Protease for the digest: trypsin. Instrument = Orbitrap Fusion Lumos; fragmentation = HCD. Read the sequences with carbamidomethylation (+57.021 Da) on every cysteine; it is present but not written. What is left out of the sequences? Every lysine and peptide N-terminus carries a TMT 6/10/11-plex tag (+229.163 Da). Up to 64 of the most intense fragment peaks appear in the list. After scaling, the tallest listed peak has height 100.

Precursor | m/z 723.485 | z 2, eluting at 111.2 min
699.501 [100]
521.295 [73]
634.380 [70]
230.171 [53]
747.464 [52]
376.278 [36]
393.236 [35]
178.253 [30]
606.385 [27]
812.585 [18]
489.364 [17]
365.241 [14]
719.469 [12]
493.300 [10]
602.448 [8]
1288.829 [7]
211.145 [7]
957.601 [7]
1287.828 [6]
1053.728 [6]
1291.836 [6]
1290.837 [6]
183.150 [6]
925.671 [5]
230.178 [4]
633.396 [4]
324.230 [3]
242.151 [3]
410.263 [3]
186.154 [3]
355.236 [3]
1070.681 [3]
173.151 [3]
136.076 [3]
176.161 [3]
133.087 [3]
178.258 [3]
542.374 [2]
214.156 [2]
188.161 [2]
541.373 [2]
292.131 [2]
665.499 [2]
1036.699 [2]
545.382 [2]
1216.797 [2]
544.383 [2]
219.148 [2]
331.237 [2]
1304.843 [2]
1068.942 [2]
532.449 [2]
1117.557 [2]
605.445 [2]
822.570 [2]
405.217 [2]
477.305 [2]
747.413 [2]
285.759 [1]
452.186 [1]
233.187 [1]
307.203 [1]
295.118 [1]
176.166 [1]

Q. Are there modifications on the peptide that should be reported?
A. No modifications to list.

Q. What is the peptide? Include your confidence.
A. YQLIPLIK [99%]

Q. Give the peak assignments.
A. immonium Y 136.076, internal-IP-CO 183.150, internal-IP 211.145, internal-QL-CO 214.156, tag ion 230.171, internal-QL 242.151, internal-LIP 324.230, internal-QLI 355.236, a1 365.241, y1 376.278, b1 393.236, y2 489.364, a2 493.300, b2 521.295, y3 602.448, a3 606.385, b3 634.380, y4 699.501, a4 719.469, b4 747.464, y5 812.585, y6 925.671, b6 957.601, y7-NH3 1036.699, y7 1053.728, b7 1070.681

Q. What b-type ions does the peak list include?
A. b1, b2, b3, b4, b6 and b7.

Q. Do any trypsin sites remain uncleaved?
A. Zero missed sites.

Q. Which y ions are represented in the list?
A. y1, y2, y3, y4, y5, y6 and y7.

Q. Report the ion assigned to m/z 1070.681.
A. Peak m/z 1070.681 -> b7: the first 7 residues (YQLIPLI), charge 1+.